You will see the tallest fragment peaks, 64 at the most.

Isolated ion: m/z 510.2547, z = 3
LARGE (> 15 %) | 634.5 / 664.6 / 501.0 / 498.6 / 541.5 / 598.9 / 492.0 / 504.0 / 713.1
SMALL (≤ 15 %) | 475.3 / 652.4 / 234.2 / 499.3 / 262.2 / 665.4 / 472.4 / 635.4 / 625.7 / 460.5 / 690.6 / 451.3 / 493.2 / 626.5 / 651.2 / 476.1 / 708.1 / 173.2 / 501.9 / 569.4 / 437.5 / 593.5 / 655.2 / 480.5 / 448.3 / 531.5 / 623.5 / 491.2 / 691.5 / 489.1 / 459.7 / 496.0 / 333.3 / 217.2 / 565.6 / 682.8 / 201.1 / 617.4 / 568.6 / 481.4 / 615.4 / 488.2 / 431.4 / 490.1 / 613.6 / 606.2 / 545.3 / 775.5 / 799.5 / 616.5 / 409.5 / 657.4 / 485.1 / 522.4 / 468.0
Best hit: NFADPDRYVYLR
Estimated probability: 99%
Alternative assignments: none
Mods: none; Formula: C70H101N19O20; Monoisotopic mass: 1527.7470 Da; Matched intensity: 34%; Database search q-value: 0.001; Observed mass: 1527.742 Da; Order not fixed by the main ion series: N1-F2, D6-V9, Y10-R12
Labelled peaks: {"451.3": "y3", "541.5": "y8++", "598.9": "y9++", "634.5": "y10++", "262.2": "b2", "333.3": "b3", "448.3": "b4", "545.3": "b5", "234.2": "a2"}

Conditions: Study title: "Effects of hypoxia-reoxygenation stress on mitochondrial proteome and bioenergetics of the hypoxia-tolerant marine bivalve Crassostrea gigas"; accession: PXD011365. Sampled organism(s): Magallana gigas. Sample conditions: material: gill mitochondria; extract: phosphoprotein-enriched mitochondrial proteins. Digestion: trypsin. Expect fragment mass errors of up to 0.5 m/z.